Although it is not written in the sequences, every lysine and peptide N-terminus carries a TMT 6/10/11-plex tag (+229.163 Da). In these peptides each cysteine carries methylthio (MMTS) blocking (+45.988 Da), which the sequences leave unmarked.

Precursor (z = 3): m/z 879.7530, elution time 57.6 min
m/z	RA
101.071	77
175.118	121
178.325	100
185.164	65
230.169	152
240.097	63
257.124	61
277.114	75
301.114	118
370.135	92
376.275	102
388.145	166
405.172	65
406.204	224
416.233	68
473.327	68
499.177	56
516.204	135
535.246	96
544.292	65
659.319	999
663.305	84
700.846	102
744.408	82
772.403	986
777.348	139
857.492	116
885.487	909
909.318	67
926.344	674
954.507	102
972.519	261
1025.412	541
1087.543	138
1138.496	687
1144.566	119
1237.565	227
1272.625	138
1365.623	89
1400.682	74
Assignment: GEQDLISN[Deamidated]GQQVLVCNQEGSSR [99%]
Modifications: deamidation on N8 | Error: -0.1 ppm | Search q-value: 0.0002 | Species: Mus musculus | Measured neutral mass: 2636.237 Da
Assigned peaks: 659.319 b4; 772.403 b5; 885.487 b6; 1138.496 y10; 926.344 y8; 1025.412 y9; 972.519 b7; 1237.565 y11; 406.204 y4; 388.145 int. SN[Deamidated]GQ; 230.169 cleaved tag; 777.348 y7; 1272.625 b10; 1087.543 b8; 175.118 y1; 1144.566 b9; 301.114 int. N[Deamidated]GQ; 857.492 a6; 954.507 b7-H2O; 535.246 y5; 1365.623 y12; 663.305 y6; 744.408 a5; 101.071 immonium Q; 1400.682 b11; 416.233 b2; 909.318 y8-NH3; 544.292 b3; 257.124 int. QQ

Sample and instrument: Organism: Mus musculus. Recorded for this sample: strain: C57BL/6J; material: quadriceps muscle; extract: TiO2 phosphopeptide enrichment (acetyl-lysine flow-through); sex: female; mixed groups: young, aged, aged + Corylin, pooled reference. enzyme=trypsin. The peptides were measured on Orbitrap Fusion Lumos.